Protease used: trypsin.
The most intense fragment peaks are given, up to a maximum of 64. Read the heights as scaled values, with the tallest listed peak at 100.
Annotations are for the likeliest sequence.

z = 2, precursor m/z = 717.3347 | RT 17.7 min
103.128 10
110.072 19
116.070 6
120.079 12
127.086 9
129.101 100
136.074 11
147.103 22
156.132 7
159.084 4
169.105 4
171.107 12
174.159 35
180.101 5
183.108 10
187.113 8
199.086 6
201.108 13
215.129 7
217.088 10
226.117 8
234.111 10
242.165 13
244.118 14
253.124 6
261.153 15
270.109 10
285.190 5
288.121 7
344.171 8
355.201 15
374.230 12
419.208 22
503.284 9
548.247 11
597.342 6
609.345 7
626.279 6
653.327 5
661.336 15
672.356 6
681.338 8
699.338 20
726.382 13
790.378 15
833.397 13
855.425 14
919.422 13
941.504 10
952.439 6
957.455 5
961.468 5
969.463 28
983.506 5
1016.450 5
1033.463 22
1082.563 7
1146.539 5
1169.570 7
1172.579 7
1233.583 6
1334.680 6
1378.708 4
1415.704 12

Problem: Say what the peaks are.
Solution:
y8-CH4SO 969.463
y3 419.208
y8 1033.463
y5 661.336
y6 790.378
y7-CH4SO 855.425
y6-CH4SO 726.382
y7 919.422
y4 548.247
b3-H2O 270.109
b3 288.121
y10 1233.583
b6-H2O 626.279
y9 1146.539

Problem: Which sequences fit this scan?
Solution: EASLNEELEPM(+15.99)R
P(correct): 0.99

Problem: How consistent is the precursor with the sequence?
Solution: Against the calculated m/z of 717.3325, the error is +3.1 ppm.